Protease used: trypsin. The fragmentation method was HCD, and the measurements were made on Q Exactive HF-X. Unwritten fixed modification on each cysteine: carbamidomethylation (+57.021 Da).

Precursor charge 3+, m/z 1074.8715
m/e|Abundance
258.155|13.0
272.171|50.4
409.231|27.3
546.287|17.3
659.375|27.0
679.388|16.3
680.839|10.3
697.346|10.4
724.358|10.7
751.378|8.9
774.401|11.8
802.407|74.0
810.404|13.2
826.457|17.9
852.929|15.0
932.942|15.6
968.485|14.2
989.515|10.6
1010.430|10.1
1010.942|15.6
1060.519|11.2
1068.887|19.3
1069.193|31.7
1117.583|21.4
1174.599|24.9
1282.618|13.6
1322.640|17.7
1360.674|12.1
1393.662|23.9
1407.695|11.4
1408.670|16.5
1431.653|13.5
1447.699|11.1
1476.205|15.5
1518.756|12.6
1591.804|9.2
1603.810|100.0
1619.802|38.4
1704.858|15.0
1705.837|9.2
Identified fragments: 272.171 y(2) | 409.231 y(3) | 546.287 y(4) | 659.375 y(5) | 774.401 y(6) | 968.485 y(8) | 1322.640 y(12) | 1393.662 y(13) | 697.346 y(13)^2 | 1603.810 y(15) | 802.407 y(15)^2 | 1704.858 y(16) | 852.929 y(16)^2 | 258.155 b(2) | 679.388 b(7) | 826.457 b(8) | 989.515 b(9) | 1117.583 b(10) | 1174.599 b(11) | 1360.674 b(12) | 680.839 b(12)^2 | 1447.699 b(13) | 724.358 b(13)^2 | 1518.756 b(14) | 1619.802 b(15) | 810.404 b(15)^2 | 1282.618 b(25)^2 | 1407.695 b(27)^2 | 1476.205 b(28)^2 | 751.378 b(14)-NH3^2 | 1591.804 a(15) | 1068.887 p-H2O^3 | 1069.193 p-NH3^3
First choice: RTPPAGVFYQGWSATPIAN[Ammonia-loss]GSLGHDIHHPR
Est. probability: 0.70
Lower-ranked matches: anything else [0.30]
Neutral mass: 3221.593 Da